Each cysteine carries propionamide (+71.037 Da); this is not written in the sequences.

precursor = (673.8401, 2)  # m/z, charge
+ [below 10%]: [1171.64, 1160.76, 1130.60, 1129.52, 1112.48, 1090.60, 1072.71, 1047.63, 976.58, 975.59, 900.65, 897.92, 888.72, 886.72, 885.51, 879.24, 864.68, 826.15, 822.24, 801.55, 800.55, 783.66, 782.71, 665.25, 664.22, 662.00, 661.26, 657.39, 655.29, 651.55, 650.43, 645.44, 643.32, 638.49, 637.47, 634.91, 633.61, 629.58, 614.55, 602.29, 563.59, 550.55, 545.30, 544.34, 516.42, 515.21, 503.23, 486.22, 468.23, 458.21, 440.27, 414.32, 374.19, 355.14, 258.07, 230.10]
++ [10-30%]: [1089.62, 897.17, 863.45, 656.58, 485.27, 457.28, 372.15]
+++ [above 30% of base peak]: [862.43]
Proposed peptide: WANLPDFEGVAK (confident)
Modified residues: none
Molecular formula: C63H91N15O18
Calculated mass: 1345.6667 Da
Intensity explained: 64%
Bonds covered: 5 of 11
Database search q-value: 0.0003
Fragment ions: 862.43 y8; 863.45 y8 13C; 485.27 b4; 1089.62 y10; 457.28 a4; 372.15 b3; 975.59 y9; 1090.60 y10 13C; 258.07 b2; 468.23 b4-NH3; 976.58 y9 13C; 1129.52 b10; 650.43 y6; 1112.48 b10-NH3; 1130.60 b10 13C

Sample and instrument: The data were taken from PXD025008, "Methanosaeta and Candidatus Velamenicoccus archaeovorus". Recorded for this sample: run type: fraction series; organism: Methanosaeta and Candidatus Velamenicoccus archaeovorus (enrichment culture); material: cells; medium: methanogenic medium with limonene as carbon source; extract: 10 000 S pellet (10kS cells); fraction: gel slice 10. The digesting enzyme was trypsin. How were the spectra acquired? On LTQ Orbitrap Velos, using CID. Low-resolution MS/MS; allow 0.5 m/z on fragment masses.